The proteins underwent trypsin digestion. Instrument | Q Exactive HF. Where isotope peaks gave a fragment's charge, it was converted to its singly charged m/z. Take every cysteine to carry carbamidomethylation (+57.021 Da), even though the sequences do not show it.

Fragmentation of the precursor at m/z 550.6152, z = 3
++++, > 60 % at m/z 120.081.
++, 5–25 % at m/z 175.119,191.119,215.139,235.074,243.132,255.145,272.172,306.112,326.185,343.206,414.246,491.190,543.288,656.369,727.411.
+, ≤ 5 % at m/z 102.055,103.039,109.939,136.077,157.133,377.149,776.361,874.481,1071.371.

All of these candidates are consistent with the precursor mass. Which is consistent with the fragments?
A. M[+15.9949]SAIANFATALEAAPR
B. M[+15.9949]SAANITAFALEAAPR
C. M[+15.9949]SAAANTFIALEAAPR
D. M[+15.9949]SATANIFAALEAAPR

The answer is B, M[+15.9949]SAANITAFALEAAPR. Looking at matched b and y ions, we get 9 for A, 13 for B, 10 for C and 9 for D.

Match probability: 99%
Fragment ions: 120.081 (imm(F)); 414.246 (y4); 543.288 (y5); 255.145 (y2-NH3); 656.369 (y6); 175.119 (y1); 272.172 (y2); 727.411 (y7); 306.112 (b3); 491.190 (b5); 343.206 (y3); 243.132 (int LE); 215.139 (int IT); 326.185 (y3-NH3); 235.074 (b2); 776.361 (b8); 102.055 (imm(E)); 874.481 (y8); 377.149 (b4)